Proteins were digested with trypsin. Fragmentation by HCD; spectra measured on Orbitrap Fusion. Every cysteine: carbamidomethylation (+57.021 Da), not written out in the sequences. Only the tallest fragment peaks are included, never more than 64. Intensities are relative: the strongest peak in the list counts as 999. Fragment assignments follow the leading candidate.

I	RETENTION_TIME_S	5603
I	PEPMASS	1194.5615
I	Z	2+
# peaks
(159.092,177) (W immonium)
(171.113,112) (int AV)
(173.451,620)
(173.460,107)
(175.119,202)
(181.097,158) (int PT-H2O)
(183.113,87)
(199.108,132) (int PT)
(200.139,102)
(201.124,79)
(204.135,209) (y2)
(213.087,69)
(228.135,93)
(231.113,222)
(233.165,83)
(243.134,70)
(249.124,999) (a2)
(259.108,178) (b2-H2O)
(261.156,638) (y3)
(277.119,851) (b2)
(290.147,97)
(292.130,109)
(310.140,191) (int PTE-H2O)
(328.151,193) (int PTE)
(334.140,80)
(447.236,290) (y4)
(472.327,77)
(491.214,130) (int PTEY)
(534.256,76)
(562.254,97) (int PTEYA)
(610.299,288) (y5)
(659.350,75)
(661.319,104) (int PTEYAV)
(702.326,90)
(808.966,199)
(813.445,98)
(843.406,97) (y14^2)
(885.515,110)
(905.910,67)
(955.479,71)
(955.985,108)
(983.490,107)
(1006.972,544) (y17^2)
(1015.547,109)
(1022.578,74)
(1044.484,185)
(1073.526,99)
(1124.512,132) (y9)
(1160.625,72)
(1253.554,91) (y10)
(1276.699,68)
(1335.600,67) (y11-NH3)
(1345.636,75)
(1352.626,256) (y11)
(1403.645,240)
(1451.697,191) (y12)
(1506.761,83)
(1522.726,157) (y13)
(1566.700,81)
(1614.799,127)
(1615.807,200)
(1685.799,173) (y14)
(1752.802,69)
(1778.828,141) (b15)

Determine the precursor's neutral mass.
2387.108 Da, i.e. (m/z − 1.00728) × 2.

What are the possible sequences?
EFVPTEYAVVERNEDYWGGK
Certainty: 99%